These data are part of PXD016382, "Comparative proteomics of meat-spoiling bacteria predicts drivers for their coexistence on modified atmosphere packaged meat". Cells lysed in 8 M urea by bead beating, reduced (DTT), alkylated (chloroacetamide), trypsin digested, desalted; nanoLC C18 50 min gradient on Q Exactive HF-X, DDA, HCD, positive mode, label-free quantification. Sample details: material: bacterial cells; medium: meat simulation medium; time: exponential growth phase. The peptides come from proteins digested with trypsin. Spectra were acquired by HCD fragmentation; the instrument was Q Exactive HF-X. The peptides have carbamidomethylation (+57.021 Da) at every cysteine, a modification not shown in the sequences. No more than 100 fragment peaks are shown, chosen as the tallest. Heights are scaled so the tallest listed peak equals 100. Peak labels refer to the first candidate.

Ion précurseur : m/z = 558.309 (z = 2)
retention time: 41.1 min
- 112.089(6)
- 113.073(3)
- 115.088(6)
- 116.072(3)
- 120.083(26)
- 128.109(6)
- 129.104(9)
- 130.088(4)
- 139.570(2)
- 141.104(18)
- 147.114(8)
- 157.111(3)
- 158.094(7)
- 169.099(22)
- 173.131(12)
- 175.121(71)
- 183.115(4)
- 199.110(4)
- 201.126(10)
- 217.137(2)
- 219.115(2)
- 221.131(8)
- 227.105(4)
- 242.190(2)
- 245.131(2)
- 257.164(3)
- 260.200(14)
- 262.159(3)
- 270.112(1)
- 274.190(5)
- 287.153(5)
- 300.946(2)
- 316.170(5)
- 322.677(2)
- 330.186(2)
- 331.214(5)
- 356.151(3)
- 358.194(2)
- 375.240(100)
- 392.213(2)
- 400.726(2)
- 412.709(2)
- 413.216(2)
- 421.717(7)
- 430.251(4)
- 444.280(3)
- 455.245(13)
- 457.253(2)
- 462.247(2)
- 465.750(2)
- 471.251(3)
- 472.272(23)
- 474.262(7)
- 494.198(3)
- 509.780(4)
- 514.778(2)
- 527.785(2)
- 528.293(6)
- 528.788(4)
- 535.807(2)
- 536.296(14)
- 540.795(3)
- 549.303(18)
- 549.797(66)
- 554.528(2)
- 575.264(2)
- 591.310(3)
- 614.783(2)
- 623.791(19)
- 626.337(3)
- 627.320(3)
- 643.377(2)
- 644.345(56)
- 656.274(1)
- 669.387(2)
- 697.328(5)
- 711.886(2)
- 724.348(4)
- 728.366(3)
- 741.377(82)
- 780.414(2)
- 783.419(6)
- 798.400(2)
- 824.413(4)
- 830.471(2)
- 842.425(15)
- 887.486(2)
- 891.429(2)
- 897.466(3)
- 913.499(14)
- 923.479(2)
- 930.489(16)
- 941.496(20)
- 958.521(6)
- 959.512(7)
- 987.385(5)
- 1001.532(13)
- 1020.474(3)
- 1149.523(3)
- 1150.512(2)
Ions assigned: y1 +R (175.12), y2 +V (274.19), y3 +T (375.24), y6 +PGD (644.35), y6^2+ (322.68), y7^2+ +R (400.73), y8^2+ +F (474.26), y9^2+ +A (509.78), b2 +PA (169.10), b3 +F (316.17), b4 +R (472.27), b7 +PGD (741.38), b8 +T (842.43), b8^2+ (421.72), b9 +V (941.50), b9^2+ (471.25), y1-18 (157.11), y1-17 (158.09), y2-17 (257.16), y6-17 (627.32), y7-17 (783.42), y7-17^2+ (392.21), y8-17 (930.49), y8-17^2+ (465.75), y9-17 (1001.53), b4-17 (455.25), b7-17 (724.35), b8-18 (824.41), b8-18^2+ (412.71), b9-18 (923.48), b9-18^2+ (462.25), a2 (141.10), a4 (444.28), a9 (913.50), parent-18^2+ (549.30), parent-17^2+ (549.80), internal-TV-28 (173.13), internal-TV-18 (183.12), internal-TV (201.13), internal-AF (219.12), internal-PGD (270.11), R-17 immonium (112.09), F immonium (120.08)
Candidate: PAFRPGDTVR
Match probability: 0.99
Next best: none found
Modifications: none | Calculated mass: 1114.5883 Da | Intensity explained: 75% | Cleavages seen: 7 of 9 | Protein match: Large ribosomal subunit protein bL19 (rplS, A0AAW9K6U5) | Measured neutral mass: 1114.603 Da | Order not fixed by the main ion series: P5-D7